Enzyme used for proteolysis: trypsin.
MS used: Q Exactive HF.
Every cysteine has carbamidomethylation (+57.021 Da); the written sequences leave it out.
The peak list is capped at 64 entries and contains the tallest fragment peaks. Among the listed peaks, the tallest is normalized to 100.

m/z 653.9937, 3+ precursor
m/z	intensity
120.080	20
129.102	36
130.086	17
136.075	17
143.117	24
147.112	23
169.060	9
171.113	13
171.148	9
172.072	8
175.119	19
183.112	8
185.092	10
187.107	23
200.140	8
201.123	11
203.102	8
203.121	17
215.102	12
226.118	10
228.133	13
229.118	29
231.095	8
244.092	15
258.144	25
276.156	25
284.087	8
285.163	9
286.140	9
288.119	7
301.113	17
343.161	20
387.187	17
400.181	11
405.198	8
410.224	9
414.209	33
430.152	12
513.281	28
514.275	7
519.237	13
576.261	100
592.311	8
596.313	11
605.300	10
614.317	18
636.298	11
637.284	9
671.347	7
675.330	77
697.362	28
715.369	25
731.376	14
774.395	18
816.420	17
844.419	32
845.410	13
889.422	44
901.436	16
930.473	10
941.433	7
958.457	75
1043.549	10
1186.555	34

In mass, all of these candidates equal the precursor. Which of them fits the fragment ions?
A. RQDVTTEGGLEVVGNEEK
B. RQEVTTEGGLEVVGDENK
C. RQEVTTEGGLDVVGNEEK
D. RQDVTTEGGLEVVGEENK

Answer: C
The b and y ion matches total 10 for A, 10 for B, 18 for C and 7 for D.

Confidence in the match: 99%
Assigned peaks: 129.102 = y1-H2O, 130.086 = y1-NH3, 143.117 = internal GL-CO, 147.112 = y1, 171.113 = internal GL, 172.072 = internal GN, 183.112 = internal VT-H2O, 187.107 = internal DV-CO, 201.123 = internal VT, 203.102 = y3 2+, 215.102 = internal DV, 228.133 = internal GGL, 229.118 = internal EV, 244.092 = internal NE, 258.144 = y2-H2O, 276.156 = y2, 285.163 = b2, 286.140 = internal GLD, 288.119 = internal TEG, 301.113 = internal GNE, 343.161 = internal GGLD, 387.187 = y3-H2O, 400.181 = internal VGNE, 405.198 = y3, 414.209 = b3, 430.152 = internal GNEE, 513.281 = b4, 519.237 = y4, 576.261 = y5, 596.313 = b5-H2O, 614.317 = b5, 675.330 = y6, 697.362 = b6-H2O, 715.369 = b6, 774.395 = y7, 816.420 = a7, 844.419 = b7, 889.422 = y8, 901.436 = b8, 941.433 = b9-NH3, 958.457 = b9, 1186.555 = b11